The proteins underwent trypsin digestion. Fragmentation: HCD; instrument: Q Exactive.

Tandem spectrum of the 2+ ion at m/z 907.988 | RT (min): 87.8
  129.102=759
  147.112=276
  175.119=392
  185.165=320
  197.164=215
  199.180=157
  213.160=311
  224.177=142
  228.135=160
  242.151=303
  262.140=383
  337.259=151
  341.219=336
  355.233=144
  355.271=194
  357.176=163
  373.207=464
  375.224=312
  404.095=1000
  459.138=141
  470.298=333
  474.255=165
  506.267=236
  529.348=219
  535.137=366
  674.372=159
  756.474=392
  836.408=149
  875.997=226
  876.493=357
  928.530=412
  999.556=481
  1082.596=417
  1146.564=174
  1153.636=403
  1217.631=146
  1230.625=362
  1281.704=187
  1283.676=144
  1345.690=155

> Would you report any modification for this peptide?
Yes, it has oxidation on M7.

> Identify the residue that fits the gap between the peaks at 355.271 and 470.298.
A gap of 115.027 fits aspartate (D), residue mass 115.027.

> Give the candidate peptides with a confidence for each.
KLLDQAM(+15.99)AGDNIGALLR - probable

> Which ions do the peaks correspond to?
y1 (175.119); b2-H2O (224.177); internal-IGA (242.151); b3-H2O (337.259); internal-IGAL (355.233); b3 (355.271); internal-LDQ (357.176); b4 (470.298); y5 (529.348); y7 (756.474); precursor-CH4SO(2+) (875.997); precursor-CH4SO(2+) 13C (876.493); y9 (928.530); y10 (999.556); y11-CH4SO (1082.596); y12-CH4SO (1153.636); y12 (1217.631); y13 (1345.690)

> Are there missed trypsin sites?
1, on the C-terminal side of K1.

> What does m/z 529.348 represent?
The peak at m/z 529.348 belongs to y5, i.e. the last 5 residues (GALLR), charge 1+.

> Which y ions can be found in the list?
y1, y5, y7, y9, y10, y12 and y13.

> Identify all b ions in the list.
b3 and b4.